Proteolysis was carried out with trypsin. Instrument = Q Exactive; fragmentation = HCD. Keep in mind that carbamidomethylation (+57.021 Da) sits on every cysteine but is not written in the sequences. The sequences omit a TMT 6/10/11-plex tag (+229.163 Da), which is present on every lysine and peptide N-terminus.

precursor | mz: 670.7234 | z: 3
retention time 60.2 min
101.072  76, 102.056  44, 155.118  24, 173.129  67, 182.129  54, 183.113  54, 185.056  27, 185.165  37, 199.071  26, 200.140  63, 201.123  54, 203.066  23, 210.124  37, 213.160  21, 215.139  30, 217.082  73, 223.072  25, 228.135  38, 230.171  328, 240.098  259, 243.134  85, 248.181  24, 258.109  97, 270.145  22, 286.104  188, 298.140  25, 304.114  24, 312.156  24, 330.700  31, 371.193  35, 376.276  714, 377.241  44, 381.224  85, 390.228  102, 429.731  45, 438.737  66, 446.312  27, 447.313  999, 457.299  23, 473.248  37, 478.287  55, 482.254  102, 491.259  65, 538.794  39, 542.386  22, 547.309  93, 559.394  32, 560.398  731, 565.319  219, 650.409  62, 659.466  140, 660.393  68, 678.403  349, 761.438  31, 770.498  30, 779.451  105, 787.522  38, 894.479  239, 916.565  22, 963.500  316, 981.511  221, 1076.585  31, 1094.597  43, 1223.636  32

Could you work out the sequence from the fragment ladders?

Precursor neutral mass is 2009.148 Da (m/z 670.7234, charge state 3+).

Starting from water plus a proton (19.018), the y series reads from the C-terminus:
y1 376.276: +357.258 = K(+229.16)
y2 447.313: +71.037 = A
y3 560.398: +113.085 = L/I
y4 659.466: +99.068 = V
y5 787.522: +128.056 = Q
y6 916.565: +129.043 = E
From the last y ion to the whole peptide (MH+): 1093.59 = a stretch of undetermined residues

b-ion ladder, read starting at the N-terminus, from a single proton (1.007):
b1 377.241: +376.234 = F with the terminal +229.16
b2 478.287: +101.046 = T
b3 565.319: +87.032 = S
b4 678.403: +113.084 = L/I
b5 779.451: +101.048 = T
b6 894.479: +115.028 = D
b7 981.511: +87.032 = S
b8 1094.597: +113.086 = L/I
b9 1223.636: +129.039 = E

The assignment is FTSITDSLEQVLAK, and calculation gives its mass as 2009.145 Da. Note that the steps do not separate L from I.

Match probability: 99%
Assigned peaks: immonium Q 101.072 | immonium E 102.056 | internal-SI-CO 173.129 | internal-SI-H2O 183.113 | internal-DS-H2O 185.056 | internal-VL-CO 185.165 | internal-TD-H2O 199.071 | internal-QV-CO 200.140 | internal-SI 201.123 | internal-DS 203.066 | internal-VL 213.160 | internal-IT 215.139 | internal-TD 217.082 | internal-QV 228.135 | tag ion 230.171 | internal-EQ-H2O 240.098 | internal-LE 243.134 | internal-EQ 258.109 | internal-TDS-H2O 286.104 | internal-TDS 304.114 | internal-LEQ 371.193 | y1 376.276 | b1 377.241 | y2 447.313 | b2 478.287 | y3-H2O 542.386 | b3-H2O 547.309 | y3 560.398 | b3 565.319 | a4 650.409 | y4 659.466 | b4-H2O 660.393 | b4 678.403 | b5-H2O 761.438 | y5-NH3 770.498 | b5 779.451 | y5 787.522 | b6 894.479 | y6 916.565 | b7-H2O 963.500 | b7 981.511 | b8-H2O 1076.585 | b8 1094.597 | b9 1223.636